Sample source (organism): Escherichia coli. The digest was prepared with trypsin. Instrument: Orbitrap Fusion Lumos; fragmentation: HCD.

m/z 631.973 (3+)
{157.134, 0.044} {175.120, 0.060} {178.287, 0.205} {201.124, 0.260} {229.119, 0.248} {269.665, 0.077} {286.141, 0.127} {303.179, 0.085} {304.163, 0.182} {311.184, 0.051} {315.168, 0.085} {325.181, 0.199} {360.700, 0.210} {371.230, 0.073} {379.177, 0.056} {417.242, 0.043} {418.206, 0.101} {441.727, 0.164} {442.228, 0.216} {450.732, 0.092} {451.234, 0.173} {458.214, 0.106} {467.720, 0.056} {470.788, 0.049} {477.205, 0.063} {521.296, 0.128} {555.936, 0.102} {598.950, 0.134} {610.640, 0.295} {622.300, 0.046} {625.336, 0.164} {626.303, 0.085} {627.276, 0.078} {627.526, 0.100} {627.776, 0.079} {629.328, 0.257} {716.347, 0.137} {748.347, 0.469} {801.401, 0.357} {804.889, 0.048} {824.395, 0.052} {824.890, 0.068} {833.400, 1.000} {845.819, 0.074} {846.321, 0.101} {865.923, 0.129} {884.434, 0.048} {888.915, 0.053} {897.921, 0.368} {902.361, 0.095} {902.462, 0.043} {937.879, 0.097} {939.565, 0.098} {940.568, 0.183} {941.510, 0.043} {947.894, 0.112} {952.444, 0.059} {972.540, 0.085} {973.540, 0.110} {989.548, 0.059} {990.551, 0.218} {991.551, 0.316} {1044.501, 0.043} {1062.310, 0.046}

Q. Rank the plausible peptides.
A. VEGISALRDESDKDGM(+15.99)R, 0.99

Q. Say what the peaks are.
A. 833.400 [y15²⁺] | 748.347 [y13²⁺] | 897.921 [y16²⁺] | 801.401 [y15-CH4SO²⁺] | 610.640 [precursor-CH4SO³⁺] | 201.124 [a2] | 229.119 [b2] | 716.347 [y13-CH4SO²⁺] | 598.950 [y16³⁺] | 865.923 [y16-CH4SO²⁺] | 286.141 [b3] | 555.936 [y15³⁺] | 626.303 [precursor-NH3³⁺] | 824.890 [y15-NH3²⁺] | 477.205 [y8²⁺] | 175.120 [y1] | 379.177 [y3] | 888.915 [y16-H2O²⁺] | 824.395 [y15-H2O²⁺] | 804.889 [y14²⁺] | 622.300 [y5] | 941.510 [b9]